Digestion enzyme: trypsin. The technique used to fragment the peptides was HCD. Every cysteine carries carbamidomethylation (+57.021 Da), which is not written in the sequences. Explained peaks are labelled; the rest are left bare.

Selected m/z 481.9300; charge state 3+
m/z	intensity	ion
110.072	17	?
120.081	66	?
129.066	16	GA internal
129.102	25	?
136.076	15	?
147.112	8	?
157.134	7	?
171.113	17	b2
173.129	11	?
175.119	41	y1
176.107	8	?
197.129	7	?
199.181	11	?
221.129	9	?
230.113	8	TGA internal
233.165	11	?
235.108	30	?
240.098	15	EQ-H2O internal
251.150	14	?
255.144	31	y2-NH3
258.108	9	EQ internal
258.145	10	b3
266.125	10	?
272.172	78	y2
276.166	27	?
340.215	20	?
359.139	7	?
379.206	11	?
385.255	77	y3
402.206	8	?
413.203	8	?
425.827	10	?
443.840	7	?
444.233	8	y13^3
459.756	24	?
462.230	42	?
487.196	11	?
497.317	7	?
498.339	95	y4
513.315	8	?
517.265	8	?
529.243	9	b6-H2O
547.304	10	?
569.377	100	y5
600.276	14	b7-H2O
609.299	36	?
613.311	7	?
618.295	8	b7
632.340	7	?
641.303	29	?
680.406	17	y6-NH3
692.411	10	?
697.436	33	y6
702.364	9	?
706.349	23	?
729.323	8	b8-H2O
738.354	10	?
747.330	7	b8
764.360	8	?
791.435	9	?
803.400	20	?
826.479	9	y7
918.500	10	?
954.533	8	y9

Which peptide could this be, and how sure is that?
IGSMTGAEQALLPR [very likely]